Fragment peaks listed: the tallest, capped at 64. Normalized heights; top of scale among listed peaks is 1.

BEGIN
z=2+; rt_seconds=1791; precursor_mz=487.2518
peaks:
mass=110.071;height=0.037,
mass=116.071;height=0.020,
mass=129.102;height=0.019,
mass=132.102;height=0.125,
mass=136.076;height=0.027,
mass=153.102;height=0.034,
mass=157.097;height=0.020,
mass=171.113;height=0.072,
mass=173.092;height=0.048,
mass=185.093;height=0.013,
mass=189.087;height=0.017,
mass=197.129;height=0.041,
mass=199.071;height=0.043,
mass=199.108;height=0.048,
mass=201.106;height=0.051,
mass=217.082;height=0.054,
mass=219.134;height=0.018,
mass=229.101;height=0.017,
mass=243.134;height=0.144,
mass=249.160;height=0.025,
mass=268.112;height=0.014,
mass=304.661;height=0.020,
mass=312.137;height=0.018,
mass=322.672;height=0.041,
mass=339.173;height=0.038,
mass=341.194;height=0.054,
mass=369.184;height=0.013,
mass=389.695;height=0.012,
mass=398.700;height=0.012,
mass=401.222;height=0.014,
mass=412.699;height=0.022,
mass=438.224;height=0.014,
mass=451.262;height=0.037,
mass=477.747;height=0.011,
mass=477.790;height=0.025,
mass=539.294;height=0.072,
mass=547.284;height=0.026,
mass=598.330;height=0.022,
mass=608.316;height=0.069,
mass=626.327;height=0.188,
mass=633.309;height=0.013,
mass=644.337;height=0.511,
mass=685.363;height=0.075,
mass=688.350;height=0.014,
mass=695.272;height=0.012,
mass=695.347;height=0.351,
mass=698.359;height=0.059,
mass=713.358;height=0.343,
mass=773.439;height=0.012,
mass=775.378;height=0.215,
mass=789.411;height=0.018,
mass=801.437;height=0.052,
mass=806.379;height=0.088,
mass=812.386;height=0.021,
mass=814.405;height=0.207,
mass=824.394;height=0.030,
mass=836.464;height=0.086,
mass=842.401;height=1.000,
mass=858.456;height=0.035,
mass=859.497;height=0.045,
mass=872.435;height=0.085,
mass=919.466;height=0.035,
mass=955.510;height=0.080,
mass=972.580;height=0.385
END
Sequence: SPRPTSSEL
Est. probability: 0.99
Backbone bonds with an ion: 6 of 8
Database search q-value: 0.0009
Residues whose order the peaks leave open: S1-P2, P4-T5
What each peak is: y1 132.102, y6 633.309, y7 789.411, b2 185.093, b3 341.194, b5 539.294, b6 626.327, b7 713.358, b8 842.401, y2-18 243.134, b6-18 608.316, b6-18(2+) 304.661, b7-18 695.347, b8-18 824.394, b8-18(2+) 412.699, a2 157.097, a6 598.330, a7 685.363, a8 814.405, internal-PT-28 171.113, internal-TS 189.087, internal-SE-18 199.071, internal-PT 199.108, internal-SE 217.082

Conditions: Sample source (organism): Homo sapiens. The workflow contained no protease digestion step. Mass spectrometer used: Orbitrap Ascend.